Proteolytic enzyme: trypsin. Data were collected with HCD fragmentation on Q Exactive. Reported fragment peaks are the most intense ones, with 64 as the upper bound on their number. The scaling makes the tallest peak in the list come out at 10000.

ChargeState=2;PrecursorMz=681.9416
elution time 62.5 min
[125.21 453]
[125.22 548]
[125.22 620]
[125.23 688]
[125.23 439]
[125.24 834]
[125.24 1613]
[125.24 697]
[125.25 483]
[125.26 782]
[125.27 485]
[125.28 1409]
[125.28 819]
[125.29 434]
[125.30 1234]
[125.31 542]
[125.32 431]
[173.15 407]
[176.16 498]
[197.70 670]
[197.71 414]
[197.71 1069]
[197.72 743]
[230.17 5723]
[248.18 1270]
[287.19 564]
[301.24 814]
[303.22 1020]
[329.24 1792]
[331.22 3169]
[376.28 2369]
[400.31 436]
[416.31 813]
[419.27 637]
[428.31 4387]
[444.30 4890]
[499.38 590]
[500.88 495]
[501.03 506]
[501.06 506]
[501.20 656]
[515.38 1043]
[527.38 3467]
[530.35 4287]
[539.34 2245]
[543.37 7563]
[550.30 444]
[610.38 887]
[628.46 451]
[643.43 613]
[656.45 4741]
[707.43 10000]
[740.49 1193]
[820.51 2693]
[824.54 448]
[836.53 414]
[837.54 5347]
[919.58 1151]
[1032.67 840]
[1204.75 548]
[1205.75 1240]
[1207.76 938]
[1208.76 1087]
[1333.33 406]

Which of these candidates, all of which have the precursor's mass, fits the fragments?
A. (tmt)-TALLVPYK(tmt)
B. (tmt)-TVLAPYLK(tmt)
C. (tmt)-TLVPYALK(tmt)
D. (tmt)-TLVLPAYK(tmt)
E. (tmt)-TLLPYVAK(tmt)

D
Matching the b and y ions to the spectrum gives 5 for A, 5 for B, 7 for C, 12 for D and 5 for E.

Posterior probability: 99%
Identified fragments:
  376.28 y1
  539.34 y2
  610.38 y3
  707.43 y4
  820.51 y5
  919.58 y6
  1032.67 y7
  331.22 b1
  444.30 b2
  543.37 b3
  656.45 b4
  824.54 b6
  303.22 a1
  416.31 a2
  515.38 a3
  628.46 a4
  230.17 cleaved tag
Probable co-eluting peptide: (tmt)-VVVPPLPGK(tmt) [z=2] - b2 428.31, b3 527.38, y3 530.35, y4 643.43, y5 740.49, y6 837.54